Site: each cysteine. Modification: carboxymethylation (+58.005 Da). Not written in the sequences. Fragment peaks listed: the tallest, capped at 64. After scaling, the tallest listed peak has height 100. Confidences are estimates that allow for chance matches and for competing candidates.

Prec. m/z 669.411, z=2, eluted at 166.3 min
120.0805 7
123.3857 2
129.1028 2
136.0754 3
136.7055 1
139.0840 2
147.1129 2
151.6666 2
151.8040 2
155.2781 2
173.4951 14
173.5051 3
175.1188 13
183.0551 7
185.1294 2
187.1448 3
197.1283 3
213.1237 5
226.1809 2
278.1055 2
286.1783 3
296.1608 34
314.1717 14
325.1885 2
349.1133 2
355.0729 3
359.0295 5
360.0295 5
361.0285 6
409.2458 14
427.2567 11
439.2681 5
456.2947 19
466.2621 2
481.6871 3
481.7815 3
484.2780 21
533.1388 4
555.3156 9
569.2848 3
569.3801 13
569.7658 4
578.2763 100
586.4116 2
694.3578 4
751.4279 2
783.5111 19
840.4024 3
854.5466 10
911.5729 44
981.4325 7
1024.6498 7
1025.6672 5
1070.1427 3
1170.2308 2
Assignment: [Formyl]-ALTLGALTLPLAR [85%]
Bond coverage: 8 of 12
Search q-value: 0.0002
From protein: Extended synaptotagmin-1 (ESYT1, Q9BSJ8)
Position in protein: 551-563
Protein's organism: Homo sapiens
Neutral mass: 1336.807 Da
Residues whose order the peaks leave open: A1-L2, L7-T8, P10-A12
Labelled peaks: y9 at 911.5729, b3-H2O at 296.1608, b5 at 484.2780, y7 at 783.5111, y4 at 456.2947, b4-H2O at 409.2458, b3 at 314.1717, y1 at 175.1188, y5 at 569.3801, b4 at 427.2567, y8 at 854.5466, b6 at 555.3156, y10 at 1024.6498, y4-NH3 at 439.2681, b2 at 213.1237, a3 at 286.1783, a2 at 185.1294

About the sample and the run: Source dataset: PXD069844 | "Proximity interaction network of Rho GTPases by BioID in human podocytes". The sample is from Homo sapiens. Sample conditions: material: immortalized podocytes, streptavidin pulldown; treatment: BioID bait Cdc42; genotype: wild type. The enzyme used for digestion was trypsin. Tandem mass spectra were obtained on Orbitrap Fusion.